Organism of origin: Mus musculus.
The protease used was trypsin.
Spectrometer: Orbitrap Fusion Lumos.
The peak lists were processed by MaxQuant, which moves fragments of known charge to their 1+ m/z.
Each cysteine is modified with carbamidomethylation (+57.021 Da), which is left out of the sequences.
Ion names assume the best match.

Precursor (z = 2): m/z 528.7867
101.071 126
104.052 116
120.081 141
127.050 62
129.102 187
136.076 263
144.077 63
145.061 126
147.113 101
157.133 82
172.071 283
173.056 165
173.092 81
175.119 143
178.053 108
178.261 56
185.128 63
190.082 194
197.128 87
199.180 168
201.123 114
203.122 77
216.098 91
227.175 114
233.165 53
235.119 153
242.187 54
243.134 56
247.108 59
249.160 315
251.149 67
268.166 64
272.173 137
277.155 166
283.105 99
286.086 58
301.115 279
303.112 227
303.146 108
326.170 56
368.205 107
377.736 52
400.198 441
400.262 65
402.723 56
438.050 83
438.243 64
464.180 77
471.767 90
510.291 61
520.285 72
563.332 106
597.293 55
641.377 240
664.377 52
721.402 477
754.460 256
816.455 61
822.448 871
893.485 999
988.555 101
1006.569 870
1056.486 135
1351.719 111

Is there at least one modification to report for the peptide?
The answer is no.

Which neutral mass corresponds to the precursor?
The calculation (m/z − 1.00728) × 2 returns 1055.559 Da.

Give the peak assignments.
400.20: y3 | 172.07: b2 | 754.46: y6 | 641.38: y5 | 303.11: b3 | 120.08: imm. F | 104.05: imm. M | 303.15: y2 | 471.77: y8²⁺ | 144.08: a2 | 286.09: b3-NH3 | 377.74: y6²⁺

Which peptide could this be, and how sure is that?
1) NGMILKPHF, very strong

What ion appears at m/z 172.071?
That's b2 at m/z 172.071, in other words the first 2 residues (NG), charge 1+.

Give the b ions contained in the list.
b2 and b3.

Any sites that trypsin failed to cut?
No.

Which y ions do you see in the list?
y2, y3, y5, y6 and y8.